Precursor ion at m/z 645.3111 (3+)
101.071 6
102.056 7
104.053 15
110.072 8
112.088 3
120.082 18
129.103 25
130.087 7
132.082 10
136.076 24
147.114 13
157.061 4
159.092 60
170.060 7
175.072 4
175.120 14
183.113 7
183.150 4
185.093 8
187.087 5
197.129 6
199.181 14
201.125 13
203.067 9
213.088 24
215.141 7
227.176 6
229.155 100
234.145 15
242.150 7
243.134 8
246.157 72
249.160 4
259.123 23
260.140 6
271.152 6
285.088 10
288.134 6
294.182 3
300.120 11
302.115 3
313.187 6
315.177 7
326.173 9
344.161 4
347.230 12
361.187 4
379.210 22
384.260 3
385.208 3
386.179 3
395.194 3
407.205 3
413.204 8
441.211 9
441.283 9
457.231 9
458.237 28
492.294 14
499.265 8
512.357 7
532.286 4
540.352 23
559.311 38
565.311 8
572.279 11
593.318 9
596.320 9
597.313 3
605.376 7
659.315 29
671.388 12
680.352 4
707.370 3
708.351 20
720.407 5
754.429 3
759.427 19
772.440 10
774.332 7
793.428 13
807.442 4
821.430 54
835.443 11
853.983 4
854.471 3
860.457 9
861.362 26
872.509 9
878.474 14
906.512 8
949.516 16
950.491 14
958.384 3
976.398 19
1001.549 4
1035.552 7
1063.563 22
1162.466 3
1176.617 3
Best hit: KAGLAVMTWDSDSNPDAR
Certainty: very strong, 99%
Chemical formula: C81H128N24O29S; Calculated mass: 1932.9000 Da; Precursor mass error: +5.9 ppm; Bond coverage: 13 of 17; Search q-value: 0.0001; Protein match: Periplasmic binding protein domain-containing protein (HMPREF9195_00529, A0AA87NTS4); Position in protein: 114-131; Observed mass: 1932.911 Da; Order taken from the database: K1-A5
Interpreted peaks: 104.053: imm. M; 112.088: imm. R-NH3; 159.092: imm. W; 175.120: y1; 183.113: b2-NH3; 242.150: int(AGL); 246.157: y2; 313.187: int(AGLA); 344.161: y3-NH3; 361.187: y3; 441.211: y4-NH3; 441.283: b5; 458.237: y4; 512.357: a6; 540.352: b6; 572.279: y5; 659.315: y6; 671.388: b7; 754.429: b8-H2O; 772.440: b8; 774.332: y7; 861.362: y8; 958.384: y9-H2O; 976.398: y9; 1162.466: y10
Likely interfering peptide: IDNRPPQIEILSPDLSK [z=3] - 147.114: y1; 234.145: y2; 347.230: y3; 499.265: b4; 559.311: y5; 596.320: b5; 759.427: y7; 821.430: b7; 872.509: y8; 1001.549: y9

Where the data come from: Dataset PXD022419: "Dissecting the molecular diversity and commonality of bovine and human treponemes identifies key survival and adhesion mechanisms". Sample details: organism: Treponema sp. T19; material: cell pellet. The protease here was trypsin. For these measurements the instrument was Q Exactive.